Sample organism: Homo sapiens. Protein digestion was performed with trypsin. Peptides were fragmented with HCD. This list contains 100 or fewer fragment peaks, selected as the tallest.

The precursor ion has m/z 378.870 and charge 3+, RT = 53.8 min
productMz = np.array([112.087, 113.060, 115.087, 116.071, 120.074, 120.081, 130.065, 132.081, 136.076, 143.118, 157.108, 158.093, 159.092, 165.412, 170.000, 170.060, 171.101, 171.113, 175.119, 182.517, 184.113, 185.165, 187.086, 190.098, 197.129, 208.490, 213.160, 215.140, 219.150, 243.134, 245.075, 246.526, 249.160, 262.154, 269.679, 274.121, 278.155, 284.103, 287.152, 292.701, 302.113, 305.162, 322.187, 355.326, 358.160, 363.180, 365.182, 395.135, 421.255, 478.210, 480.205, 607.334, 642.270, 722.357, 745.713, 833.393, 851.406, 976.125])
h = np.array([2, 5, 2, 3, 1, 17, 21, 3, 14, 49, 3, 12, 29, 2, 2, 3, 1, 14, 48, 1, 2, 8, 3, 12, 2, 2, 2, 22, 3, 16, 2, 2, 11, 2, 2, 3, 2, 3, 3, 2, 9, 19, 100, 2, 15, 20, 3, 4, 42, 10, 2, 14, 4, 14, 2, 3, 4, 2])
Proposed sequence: AVIEDWVFR (99%)
Molecular formula: C54H79N13O14
Explained intensity: 73%
Backbone bonds with an ion: 7 of 8
Protein match: MTOR-associated protein MEAK7 (MEAK7, Q6P9B6)
Order taken from the database: A1-V2
Matched peaks:
112.087: imm R-NH3
120.081: imm F
143.118: a_2
157.108: y_1-H2O
158.093: y_1-NH3
159.092: imm W
171.113: b_2
175.119: y_1
185.165: internal-VI-CO
213.160: internal-VI
215.140: internal-IE-CO
243.134: internal-IE
245.075: internal-ED
302.113: internal-DW
305.162: y_2-NH3
322.187: y_2
358.160: internal-IED
421.255: y_3
607.334: y_4
722.357: y_5
833.393: y_6-H2O
851.406: y_6